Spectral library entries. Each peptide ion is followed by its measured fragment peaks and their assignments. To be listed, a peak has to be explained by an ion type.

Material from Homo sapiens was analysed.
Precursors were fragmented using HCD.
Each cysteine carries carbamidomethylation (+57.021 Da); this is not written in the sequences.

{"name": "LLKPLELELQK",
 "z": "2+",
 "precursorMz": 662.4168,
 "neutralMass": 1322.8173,
 "MZ": [129.102, 147.113, 199.180, 211.144, 227.175, 242.186, 340.187, 388.256, 485.282, 549.333, 582.315, 630.379, 695.394, 759.425, 872.510, 951.554, 969.561, 1097.663],
 "ab": [1.000, 0.087, 0.165, 0.060, 0.044, 0.088, 0.084, 0.051, 0.057, 0.295, 0.118, 0.045, 0.070, 0.054, 0.058, 0.055, 0.944, 0.094],
 "label": ["y1-H2O", "y1", "a2", "int PL", "b2", "int LK", "int PLE", "y3", "y8 2+", "y9 2+", "int PLELE", "y5", "int PLELEL", "y6", "y7", "y8-H2O", "y8", "y9"]}
Chance of being right: 99%

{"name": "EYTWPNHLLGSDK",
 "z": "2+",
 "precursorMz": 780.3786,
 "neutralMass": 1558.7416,
 "MZ": [129.102, 130.086, 136.076, 147.113, 159.092, 212.103, 260.139, 262.140, 265.118, 275.103, 288.134, 293.114, 349.161, 376.151, 394.161, 406.194, 462.245, 490.762, 519.277, 575.291, 575.333, 632.362, 769.421, 883.465, 962.504, 963.493, 980.517, 1166.599],
 "ab": [0.138, 0.121, 0.107, 0.205, 0.668, 0.071, 0.213, 0.128, 0.673, 0.246, 0.109, 0.401, 0.257, 0.362, 0.199, 0.216, 0.259, 0.131, 0.296, 0.106, 0.195, 0.238, 0.206, 0.108, 0.090, 0.108, 1.000, 0.119],
 "label": ["y1-H2O", "y1-NH3", "immonium Y", "y1", "immonium W", "int PN", "int TW-CO", "y2", "a2", "b2-H2O", "int TW", "b2", "int PNH", "b3-H2O", "b3", "y4", "int PNHL", "y9 2+", "y5", "y10-NH3 2+", "int PNHLL", "y6", "y7", "y8", "y9-H2O", "y9-NH3", "y9", "y10"]}
Chance of being right: 99%

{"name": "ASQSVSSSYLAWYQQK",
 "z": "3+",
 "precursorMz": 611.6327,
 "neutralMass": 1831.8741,
 "MZ": [101.071, 129.103, 130.086, 136.076, 147.113, 159.077, 159.092, 257.160, 258.148, 275.171, 292.128, 356.154, 385.219, 386.203, 403.230, 473.236, 566.291, 752.373, 823.411, 936.502],
 "ab": [0.285, 0.152, 0.063, 1.000, 0.126, 0.078, 0.515, 0.065, 0.069, 0.198, 0.136, 0.070, 0.166, 0.209, 0.130, 0.076, 0.592, 0.517, 0.638, 0.144],
 "label": ["immonium Q", "y1-H2O", "y1-NH3", "immonium Y", "y1", "b2", "immonium W", "y2-H2O", "y2-NH3", "y2", "int YQ", "b4-H2O", "y3-H2O", "y3-NH3", "y3", "b5", "y4", "y5", "y6", "y7"]}
Chance of being right: 99%

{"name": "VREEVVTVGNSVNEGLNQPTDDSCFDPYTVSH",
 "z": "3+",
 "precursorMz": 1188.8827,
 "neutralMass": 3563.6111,
 "MZ": [156.077, 225.099, 243.109, 342.177, 429.162, 443.225, 514.260, 613.330, 703.341, 712.399, 813.449, 818.369, 820.830, 884.526, 912.515, 954.475, 962.991, 965.431, 1083.586, 1170.620, 1212.504, 1213.512, 1269.683, 1327.539, 1383.722, 1442.558, 1512.766, 1569.778, 1640.656, 1682.869, 1796.904, 1924.976],
 "ab": [0.274, 0.103, 0.651, 0.172, 0.106, 0.234, 0.123, 0.281, 1.000, 0.621, 0.250, 0.258, 0.373, 0.102, 0.655, 0.120, 0.231, 0.125, 0.151, 0.114, 0.128, 0.131, 0.318, 0.129, 0.149, 0.095, 0.208, 0.093, 0.813, 0.188, 0.105, 0.180],
 "label": ["y1", "y2-H2O", "y2", "y3", "int PTDD", "y4", "b4", "b5", "y6", "b6", "b7", "y7", "y14 2+", "a8", "b8", "b18-NH3 2+", "b18 2+", "y8", "b10", "b11", "y10", "y10 isotope", "b12", "y11", "b13", "y12", "b14", "b15", "y14", "b16", "b17", "b18"]}
Chance of being right: 99%

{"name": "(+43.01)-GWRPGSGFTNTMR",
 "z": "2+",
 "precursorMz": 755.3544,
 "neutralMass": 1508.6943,
 "MZ": [158.092, 159.092, 175.119, 287.114, 289.133, 306.160, 415.220, 443.215, 534.250, 603.787, 741.342, 746.347, 746.841, 826.389, 888.410, 913.421, 970.439, 989.459, 1049.489, 1050.474, 1067.494, 1103.503, 1206.569, 1307.592, 1335.589],
 "ab": [0.100, 0.227, 0.367, 0.083, 0.088, 0.054, 0.110, 0.379, 0.184, 0.129, 0.071, 0.078, 0.325, 0.073, 0.103, 0.068, 0.122, 0.089, 0.054, 0.076, 1.000, 0.106, 0.054, 0.091, 0.058],
 "label": ["y1-NH3", "immonium W", "y1", "b2", "y2-NH3", "y2", "a3", "b3", "y10 2+", "y11-NH3 2+", "b7", "parent-H2O 2+", "parent-NH3 2+", "y7", "b8", "y8", "y9", "b9", "y10-H2O", "y10-NH3", "y10", "b10", "y11-NH3", "a12", "b12"]}
Chance of being right: 99%